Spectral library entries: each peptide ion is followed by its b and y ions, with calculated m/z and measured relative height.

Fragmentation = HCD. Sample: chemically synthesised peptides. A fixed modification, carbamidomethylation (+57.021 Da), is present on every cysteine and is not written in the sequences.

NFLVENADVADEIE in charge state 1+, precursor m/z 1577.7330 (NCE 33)
262.12 = 486 [b2]
375.20 = 1000 [b3]
474.27 = 233 [b4]
603.31 = 103 [b5]
788.39 = 115 [b7]
903.42 = 64 [b8]

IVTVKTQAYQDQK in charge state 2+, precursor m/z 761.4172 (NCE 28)
147.11 = 152 [y1]
213.16 = 347 [b2]
275.17 = 390 [y2]
314.21 = 419 [b3]
390.20 = 182 [y3]
413.28 = 105 [b4]
518.26 = 133 [y4]
541.37 = 60 [b5]
555.28 = 274 [y9^2]
604.82 = 181 [y10^2]
642.42 = 131 [b6]
655.34 = 1000 [y11^2]
681.32 = 238 [y5]
704.88 = 290 [y12^2]
752.36 = 566 [y6]
770.48 = 98 [b7]
841.51 = 117 [b8]
880.42 = 200 [y7]
981.46 = 807 [y8]
1004.58 = 79 [b9]
1109.56 = 548 [y9]
1132.64 = 35 [b10]
1208.63 = 115 [y10]
1247.66 = 294 [b11]
1309.67 = 307 [y11]

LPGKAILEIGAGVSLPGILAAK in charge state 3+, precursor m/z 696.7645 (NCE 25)
147.11 = 61 [y1]
211.14 = 369 [b2]
289.19 = 40 [y3]
335.22 = 141 [y7^2]
391.76 = 33 [y8^2]
411.76 = 52 [b8^2]
468.30 = 87 [b9^2]
484.81 = 48 [y10^2]
496.81 = 67 [b10^2]
532.33 = 111 [b11^2]
560.84 = 321 [b12^2]
572.38 = 41 [y6]
610.37 = 130 [b13^2]
653.89 = 191 [b14^2]
669.43 = 1000 [y7]
782.51 = 163 [y8]
822.51 = 143 [b8]
869.55 = 939 [y9]
935.59 = 150 [b9]
968.61 = 85 [y10]
992.61 = 75 [b10]
1025.64 = 290 [y11]
1063.65 = 56 [b11]
1120.67 = 102 [b12]
1153.69 = 89 [y13]

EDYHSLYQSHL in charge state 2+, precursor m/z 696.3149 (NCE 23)
245.08 = 50 [b2]
269.16 = 190 [y2]
356.19 = 194 [y3]
484.25 = 108 [y4]
492.75 = 335 [y8^2]
545.20 = 275 [b4]
574.28 = 1000 [y9^2]
630.77 = 597 [b10^2]
631.79 = 161 [y10^2]
632.23 = 142 [b5]
647.31 = 214 [y5]
745.32 = 110 [b6]
760.40 = 186 [y6]
847.43 = 623 [y7]
908.38 = 144 [b7]
984.49 = 117 [y8]
1036.44 = 97 [b8]
1123.47 = 123 [b9]

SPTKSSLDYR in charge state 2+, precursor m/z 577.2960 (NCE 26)
175.12 = 86 [y1]
185.09 = 75 [b2]
286.14 = 48 [b3]
338.18 = 1000 [y2]
414.23 = 99 [b4]
434.73 = 61 [y7^2]
453.21 = 18 [y3]
485.25 = 157 [y8^2]
501.27 = 44 [b5]
533.78 = 149 [y9^2]
566.29 = 21 [y4]
588.30 = 16 [b6]
653.33 = 67 [y5]
701.38 = 16 [b7]
740.36 = 287 [y6]
816.41 = 479 [b8]
868.45 = 77 [y7]
969.50 = 87 [y8]

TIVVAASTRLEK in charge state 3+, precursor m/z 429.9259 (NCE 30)
147.11 = 134 [y1]
215.14 = 374 [b2]
276.16 = 5 [y2]
314.21 = 48 [b3]
367.21 = 36 [y6^2]
389.24 = 9 [y3]
402.73 = 133 [y7^2]
438.25 = 372 [y8^2]
487.79 = 305 [y9^2]
537.32 = 302 [y10^2]
646.39 = 63 [y5]
733.42 = 248 [y6]
804.46 = 351 [y7]
875.49 = 1000 [y8]
974.56 = 87 [y9]

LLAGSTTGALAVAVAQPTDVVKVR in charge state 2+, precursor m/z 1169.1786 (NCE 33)
175.12 = 201 [y1]
227.18 = 101 [b2]
402.28 = 142 [y3]
501.35 = 105 [y4]
600.42 = 351 [y5]
772.42 = 142 [b9]
885.50 = 137 [b10]
913.55 = 925 [y8]
1041.61 = 275 [y9]
1112.64 = 840 [y23^2]
1112.64 = 840 [y10]
1211.71 = 517 [y11]
1282.75 = 1000 [y12]
1381.82 = 686 [y13]
1452.85 = 632 [y14]
1565.94 = 230 [y15]

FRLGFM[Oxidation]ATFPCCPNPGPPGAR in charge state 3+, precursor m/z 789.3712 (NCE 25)
175.12 = 72 [y1]
249.15 = 172 [y5^2]
304.18 = 62 [b2]
326.18 = 400 [y7^2]
400.23 = 71 [y4]
431.73 = 326 [y9^2]
470.74 = 138 [b8^2]
497.28 = 205 [y5]
511.75 = 140 [y10^2]
544.27 = 80 [b9^2]
554.30 = 132 [y6]
592.80 = 61 [b10^2]
621.35 = 46 [b5]
640.29 = 819 [y12^2]
651.36 = 1000 [y7]
713.82 = 193 [y13^2]
752.83 = 141 [b12^2]
765.40 = 99 [y8]
768.39 = 161 [b6]
839.42 = 113 [b7]
858.38 = 115 [b14^2]
862.45 = 820 [y9]
940.47 = 291 [b8]
1022.48 = 230 [y10]
1087.54 = 823 [b9]
1182.51 = 70 [y11]
1279.57 = 435 [y12]
1344.62 = 62 [b11]
1426.64 = 53 [y13]
1504.65 = 177 [b12]